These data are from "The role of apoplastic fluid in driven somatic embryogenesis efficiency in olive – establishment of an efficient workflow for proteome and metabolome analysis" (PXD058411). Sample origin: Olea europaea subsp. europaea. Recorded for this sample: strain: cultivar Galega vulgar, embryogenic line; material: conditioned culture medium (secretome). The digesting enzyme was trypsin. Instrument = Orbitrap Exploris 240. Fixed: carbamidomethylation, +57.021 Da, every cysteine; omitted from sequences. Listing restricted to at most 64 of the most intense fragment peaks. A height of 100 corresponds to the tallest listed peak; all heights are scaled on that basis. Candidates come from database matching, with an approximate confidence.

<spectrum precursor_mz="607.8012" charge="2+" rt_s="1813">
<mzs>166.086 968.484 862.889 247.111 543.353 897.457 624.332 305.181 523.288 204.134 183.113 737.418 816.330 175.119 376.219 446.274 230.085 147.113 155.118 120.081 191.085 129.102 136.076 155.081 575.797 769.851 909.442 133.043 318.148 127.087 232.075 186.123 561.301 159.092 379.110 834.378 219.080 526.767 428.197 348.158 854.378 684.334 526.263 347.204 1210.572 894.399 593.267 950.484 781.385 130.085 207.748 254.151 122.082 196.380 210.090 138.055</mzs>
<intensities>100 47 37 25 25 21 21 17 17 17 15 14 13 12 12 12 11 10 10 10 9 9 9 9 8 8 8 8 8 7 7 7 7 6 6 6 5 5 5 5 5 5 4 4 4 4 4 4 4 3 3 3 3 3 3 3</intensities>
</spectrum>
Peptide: VM(ox)ACLTFATGK
Probability correct: 0.99
Other contenders: n/a
Mods: oxidation on M2
Elemental formula: C52H87N13O16S2
Error: +3.6 ppm
Share of listed intensity explained: 44%
Protein: Non-specific lipid transfer GPI-anchored 1 (OLEA9_A102039, A0A8S0SEN6)
Location: 43-53
Taxon: Olea europaea
Peak identities: y1 (147.113), y2 (204.134), y3 (305.181), y4 (376.219), y5 (523.288), y6 (624.332), y7 (737.418), y8 (897.457), y9 (968.484), b2 (247.111), b3 (318.148), y1-H2O (129.102), y1-NH3 (130.085), y2-H2O (186.123), y9-H2O (950.484), b2-CH4SO (183.113), b3-CH4SO (254.151), precursor-CH4SO²⁺ (575.797), internal M(ox)AC (379.110), immonium F (120.081), immonium C(cam) (133.043)